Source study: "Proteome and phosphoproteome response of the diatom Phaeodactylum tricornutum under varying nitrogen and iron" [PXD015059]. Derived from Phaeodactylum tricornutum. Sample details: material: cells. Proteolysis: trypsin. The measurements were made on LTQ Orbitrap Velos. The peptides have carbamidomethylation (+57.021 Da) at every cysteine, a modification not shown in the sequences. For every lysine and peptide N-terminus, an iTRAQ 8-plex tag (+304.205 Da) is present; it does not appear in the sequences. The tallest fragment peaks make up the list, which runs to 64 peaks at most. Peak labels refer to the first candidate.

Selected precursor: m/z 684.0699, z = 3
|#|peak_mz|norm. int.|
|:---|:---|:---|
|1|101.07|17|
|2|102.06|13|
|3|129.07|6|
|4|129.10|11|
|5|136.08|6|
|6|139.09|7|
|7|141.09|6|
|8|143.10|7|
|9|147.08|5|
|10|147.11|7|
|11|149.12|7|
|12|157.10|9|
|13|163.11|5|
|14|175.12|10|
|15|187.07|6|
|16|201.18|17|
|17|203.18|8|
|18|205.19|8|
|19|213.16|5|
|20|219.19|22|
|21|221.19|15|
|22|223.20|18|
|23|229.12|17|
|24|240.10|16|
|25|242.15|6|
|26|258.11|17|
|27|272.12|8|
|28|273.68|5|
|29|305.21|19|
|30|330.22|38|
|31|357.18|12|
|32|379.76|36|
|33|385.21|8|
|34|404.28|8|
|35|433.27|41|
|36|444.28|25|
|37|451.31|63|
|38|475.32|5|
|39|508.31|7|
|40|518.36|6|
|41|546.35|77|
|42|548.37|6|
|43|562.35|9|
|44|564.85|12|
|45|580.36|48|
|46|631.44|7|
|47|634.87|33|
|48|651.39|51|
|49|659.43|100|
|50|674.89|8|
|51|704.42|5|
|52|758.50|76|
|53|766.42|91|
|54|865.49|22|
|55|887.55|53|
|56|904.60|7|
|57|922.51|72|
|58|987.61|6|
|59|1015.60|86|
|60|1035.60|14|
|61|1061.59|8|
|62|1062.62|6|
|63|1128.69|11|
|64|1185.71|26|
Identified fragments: [(451.31, "y1 +K"), (580.36, "y2 +E"), (651.39, "y3 +A"), (766.42, "y4 +D"), (865.49, "y5 +V"), (922.51, "y6 +G"), (1035.60, "y7 +L"), (433.27, "b1 +Q"), (546.35, "b2 +I"), (659.43, "b3 +I"), (758.50, "b4 +V"), (887.55, "b5 +E"), (1015.60, "b6 +Q"), (1128.69, "b7 +L"), (1185.71, "b8 +G"), (562.35, "y2-H2O"), (518.36, "a2"), (631.44, "a3"), (987.61, "a6"), (129.10, "internal GV-CO"), (157.10, "internal GV"), (187.07, "internal DA"), (213.16, "internal IV"), (229.12, "internal VE"), (240.10, "internal EQ-H2O"), (242.15, "internal QL"), (258.11, "internal EQ"), (272.12, "internal GVD"), (357.18, "internal VEQ"), (385.21, "internal LGVD"), (101.07, "imm(Q)"), (102.06, "imm(E)")]
Call: QIIVEQLGVDAEK, probability 99%
Modified residues: only the fixed ones; Formula: C77[13C]14H156N22[15N]2O28; Error: -2.6 ppm; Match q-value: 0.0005; Protein match: Acyl carrier protein (PTTT1_LOCUS28908, A0A8J9SYI6); Location: 5-17; Organism: Phaeodactylum tricornutum; Neutral mass: 2049.188 Da; Order not fixed by the main ion series: none